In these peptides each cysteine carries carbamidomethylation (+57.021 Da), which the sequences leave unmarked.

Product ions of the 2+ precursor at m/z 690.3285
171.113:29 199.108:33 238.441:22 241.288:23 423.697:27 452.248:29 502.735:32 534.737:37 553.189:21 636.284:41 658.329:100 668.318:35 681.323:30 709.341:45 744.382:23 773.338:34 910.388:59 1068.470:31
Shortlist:
* TPLSAHHM(+15.99)ENAR: 0.90
Precursor error: +0.9 ppm | Bonds covered: 5 of 11 | Precursor neutral mass: 1378.642 Da | Residues the ladder does not order: T1-P2, S4-A5, M8-R12
What each peak is:
636.284	y5
773.338	y6 +H
910.388	y7 +H
1068.470	y9 +SA
534.737	y9++
199.108	b2 +TP
744.382	b7
709.341	y6-CH4SO
502.735	y9-CH4SO++
452.248	b5-H2O
171.113	a2
658.329	p-CH4SO++
681.323	p-H2O++

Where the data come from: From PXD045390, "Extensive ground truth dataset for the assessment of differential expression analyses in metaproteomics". Protein digestion was performed with trypsin. The instrument was Orbitrap Exploris 480, and the fragmentation method was HCD.